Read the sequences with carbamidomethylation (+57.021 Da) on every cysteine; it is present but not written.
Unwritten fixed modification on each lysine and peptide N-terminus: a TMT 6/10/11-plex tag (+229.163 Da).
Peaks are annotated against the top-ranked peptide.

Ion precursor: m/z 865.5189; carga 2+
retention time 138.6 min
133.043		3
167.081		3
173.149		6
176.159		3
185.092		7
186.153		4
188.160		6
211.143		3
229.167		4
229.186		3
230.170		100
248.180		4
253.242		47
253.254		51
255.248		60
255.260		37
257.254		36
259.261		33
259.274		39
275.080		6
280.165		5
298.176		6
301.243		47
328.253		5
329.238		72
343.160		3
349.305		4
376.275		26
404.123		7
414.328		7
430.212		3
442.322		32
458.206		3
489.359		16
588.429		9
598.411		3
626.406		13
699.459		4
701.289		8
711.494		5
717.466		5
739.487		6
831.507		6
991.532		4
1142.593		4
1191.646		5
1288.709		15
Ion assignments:
ion	m/z
y1 +K	376.275
y2 +L	489.359
y3 +V	588.429
y4 +E	717.466
y5 +N	831.507
y6 +C	991.532
y8 +SI	1191.646
y9 +P	1288.709
b1 +V	329.238
b2 +L	442.322
b4 +PS	626.406
b5 +I	739.487
b8 +CNE	1142.593
y4-H2O	699.459
a1	301.243
a2	414.328
a4	598.411
a5	711.494
int LPS-H2O	280.165
int LPS	298.176
int NEV	343.160
int CNE	404.123
int PSIC	458.206
int PSICNE	701.289
C(cam) immonium	133.043
tag ion	230.170
Candidates, best first:
1) VLPSICNEVLK, secure
Theoretical neutral mass: 1729.0214 Da
Mass error: +1.1 ppm
Matched intensity: 53%
Backbone bonds with an ion: 10 of 10
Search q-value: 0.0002
Protein match: Prohibitin (MGAL_10B003470, A0A8B6BJW5)
Protein positions: 132-142
Taxon: Mytilus galloprovincialis
Precursor neutral mass: 1729.023 Da

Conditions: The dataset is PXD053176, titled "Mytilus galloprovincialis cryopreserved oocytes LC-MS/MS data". The sample was prepared from Mytilus galloprovincialis. Recorded for this sample: material: oocytes; multiplexed conditions: seawater control, DMSO 1.5 M, ethylene glycol 1.5 M, each cryoprotectant with flash freezing or monitored slow freezing; fraction: 7. Protease: trypsin. Measured on LTQ Orbitrap Elite.